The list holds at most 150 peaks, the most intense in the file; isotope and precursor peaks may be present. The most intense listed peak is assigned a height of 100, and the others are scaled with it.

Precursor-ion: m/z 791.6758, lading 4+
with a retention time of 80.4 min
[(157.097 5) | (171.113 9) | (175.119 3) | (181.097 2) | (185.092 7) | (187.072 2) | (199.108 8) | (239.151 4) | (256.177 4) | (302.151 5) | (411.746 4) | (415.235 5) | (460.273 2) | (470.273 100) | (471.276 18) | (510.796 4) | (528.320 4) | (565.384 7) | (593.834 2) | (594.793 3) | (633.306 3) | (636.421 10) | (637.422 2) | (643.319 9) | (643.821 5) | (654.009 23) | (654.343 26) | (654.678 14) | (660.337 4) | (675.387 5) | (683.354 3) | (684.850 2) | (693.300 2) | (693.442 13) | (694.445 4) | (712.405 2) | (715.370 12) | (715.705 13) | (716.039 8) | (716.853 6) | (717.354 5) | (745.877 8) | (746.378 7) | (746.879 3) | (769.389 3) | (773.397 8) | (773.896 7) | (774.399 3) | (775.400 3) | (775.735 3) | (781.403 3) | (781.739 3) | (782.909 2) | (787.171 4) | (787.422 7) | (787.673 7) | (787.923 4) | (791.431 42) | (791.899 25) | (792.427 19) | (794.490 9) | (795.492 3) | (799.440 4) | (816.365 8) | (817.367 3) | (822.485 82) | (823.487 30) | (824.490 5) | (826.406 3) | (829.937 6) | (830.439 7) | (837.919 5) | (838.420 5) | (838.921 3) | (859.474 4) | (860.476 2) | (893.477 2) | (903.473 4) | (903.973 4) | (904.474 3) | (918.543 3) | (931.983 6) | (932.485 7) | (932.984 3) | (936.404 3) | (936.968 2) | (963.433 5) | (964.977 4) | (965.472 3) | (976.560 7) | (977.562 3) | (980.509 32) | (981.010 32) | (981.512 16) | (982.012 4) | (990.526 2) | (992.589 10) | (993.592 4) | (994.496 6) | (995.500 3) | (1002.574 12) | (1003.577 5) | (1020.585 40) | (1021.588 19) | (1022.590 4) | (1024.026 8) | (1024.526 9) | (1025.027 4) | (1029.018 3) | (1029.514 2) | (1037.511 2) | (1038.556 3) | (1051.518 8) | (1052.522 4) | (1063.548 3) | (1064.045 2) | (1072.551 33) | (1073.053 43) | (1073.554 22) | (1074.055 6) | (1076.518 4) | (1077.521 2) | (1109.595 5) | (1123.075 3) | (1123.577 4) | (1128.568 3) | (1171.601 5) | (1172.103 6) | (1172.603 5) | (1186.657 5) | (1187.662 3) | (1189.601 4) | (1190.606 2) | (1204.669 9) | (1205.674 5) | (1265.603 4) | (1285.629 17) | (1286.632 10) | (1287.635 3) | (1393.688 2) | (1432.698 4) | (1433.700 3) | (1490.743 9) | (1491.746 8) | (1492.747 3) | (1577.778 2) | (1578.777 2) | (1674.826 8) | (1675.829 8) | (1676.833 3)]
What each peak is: y1 +R 175.119 | y4 +PPT 470.273 | y7 +PSD 769.389 | y8 +G 826.406 | y10 +PA 994.496 | y11 +G 1051.518 | y12++ +H 594.793 | y13 +P 1285.629 | y13++ 643.319 | y14 +F 1432.698 | y14++ 716.853 | y15++ +L 773.397 | y16++ +L 829.937 | y17++ +F 903.473 | y18++ +G 931.983 | y19++ +P 980.509 | y19+++ 654.009 | y20++ +S 1024.026 | y21++ +P 1072.551 | y21+++ 715.370 | y22++ +T 1123.075 | y23++ +P 1171.601 | y23+++ 781.403 | b2 +VR 256.177 | b5 +PVL 565.384 | b6 +A 636.421 | b7 +G 693.442 | b8 +E 822.485 | b8++ 411.746 | b9++ +P 460.273 | b10 +T 1020.585 | b10++ 510.796 | b12 +PS 1204.669 | y21-H2O++ 1063.548 | b2-NH3 239.151 | b10-H2O 1002.574 | b12-H2O 1186.657 | b12-H2O++ 593.834 | a8 794.490 | a10 992.589 | prec-H2O++++ 787.171 | prec-NH3++++ 787.422 | PS-CO internal 157.097 | PT-CO internal 171.113 | PT-H2O internal 181.097 | PS internal 185.092 | GE internal 187.072 | PT internal 199.108 | PGF internal 302.151 | PGFL internal 415.235 | PGFLL internal 528.320 | PGFLLF internal 675.387 | y4 isotope 471.276 | b6 isotope 637.422 | y13++ isotope 643.821 | y19+++ isotope 654.343 | y19+++ 2nd isotope 654.678 | b7 isotope 694.445 | y21+++ isotope 715.705 | y21+++ 2nd isotope 716.039 | y14++ isotope 717.354 | y15++ isotope 773.896 | y15++ 2nd isotope 774.399 | y23+++ isotope 781.739 | prec-NH3++++ isotope 787.673 | prec-NH3++++ 2nd isotope 787.923 | a8 isotope 795.492 | b8 isotope 823.487 | b8 2nd isotope 824.490 | y16++ isotope 830.439 | y17++ isotope 903.973 | y17++ 2nd isotope 904.474 | y18++ isotope 932.485 | y18++ 2nd isotope 932.984 | y19++ isotope 981.010 | y19++ 2nd isotope 981.512 | y19++ 3rd isotope 982.012 | a10 isotope 993.592 | y10 isotope 995.500 | b10-H2O isotope 1003.577 | b10 isotope 1021.588 | b10 2nd isotope 1022.590 | y20++ isotope 1024.526 | y20++ 2nd isotope 1025.027 | y11 isotope 1052.522 | y21-H2O++ isotope 1064.045 | y21++ isotope 1073.053 | y21++ 2nd isotope 1073.554 | y21++ 3rd isotope 1074.055 | y22++ isotope 1123.577 | y23++ isotope 1172.103 | y23++ 2nd isotope 1172.603 | b12-H2O isotope 1187.662 | b12 isotope 1205.674 | y13 isotope 1286.632 | y13 2nd isotope 1287.635 | y14 isotope 1433.700
Matches:
* VRPVLAGEPTPSPGFLLFPHGPAGPSDPPTR, probability 99%
Formula: C146H223N39O40; Calculated monoisotopic mass: 3162.6615 Da; Cleavages seen: 22 of 30; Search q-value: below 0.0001; Measured neutral mass: 3162.674 Da

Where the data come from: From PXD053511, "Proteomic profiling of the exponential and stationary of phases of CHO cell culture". Taxonomy: Cricetulus griseus. Experimental condition: strain: CHO-K1GS (non-antibody producing); material: cell pellet; medium: CD FortiCHO with 4 mM L-glutamine; treatment: cycloheximide before harvest; dose: 100 µg/ml for 5 min; time: 96 h (exponential phase). Enzyme used for proteolysis: trypsin. Run on Orbitrap Eclipse, fragmented with HCD.